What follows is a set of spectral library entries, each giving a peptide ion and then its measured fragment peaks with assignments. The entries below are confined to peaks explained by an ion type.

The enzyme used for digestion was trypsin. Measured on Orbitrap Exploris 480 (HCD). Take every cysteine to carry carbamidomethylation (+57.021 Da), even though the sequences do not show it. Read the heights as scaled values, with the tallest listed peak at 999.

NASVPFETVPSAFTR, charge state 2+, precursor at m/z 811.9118
120.081 <43> "imm(F)"
158.092 <131> "a(2)"
169.133 <78> "VP-CO internal"
175.119 <76> "y(1)"
186.087 <323> "b(2)"
197.128 <47> "VP internal"
245.126 <96> "a(3)"
255.108 <592> "b(3)-H2O"
273.119 <110> "b(3)"
354.176 <291> "b(4)-H2O"
374.169 <75> "PFE internal"
574.285 <43> "PFETV internal"
626.323 <59> "y(11)++"
678.356 <293> "y(6)"
777.424 <53> "y(7)"
878.466 <94> "y(8)"
945.467 <225> "b(9)"
1007.519 <87> "y(9)"
1154.593 <58> "y(10)"
1251.633 <999> "y(11)"
Estimated confidence: almost certain

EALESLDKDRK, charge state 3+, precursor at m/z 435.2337
102.055 <545> "a(1)"
129.102 <703> "y(1)-H2O"
147.113 <64> "y(1)"
173.092 <245> "a(2)"
173.128 <177> "SL-CO internal"
183.077 <301> "b(2)-H2O"
201.087 <66> "b(2)"
201.124 <97> "SL internal"
215.139 <155> "LE-CO internal"
243.134 <204> "LE internal"
296.163 <111> "b(3)-H2O"
303.214 <200> "y(2)"
331.185 <138> "y(5)++"
387.726 <125> "y(6)++"
418.241 <216> "y(3)"
422.233 <63> "y(7)-H2O++"
431.242 <771> "y(7)++"
444.247 <85> "SLDK internal"
486.759 <736> "y(8)-H2O++"
495.764 <999> "y(8)++"
543.307 <103> "y(9)-H2O++"
546.338 <223> "y(4)"
552.307 <535> "y(9)++"
587.826 <101> "y(10)++"
661.360 <341> "y(5)"
774.444 <71> "y(6)"
861.487 <135> "y(7)"
Estimated confidence: almost certain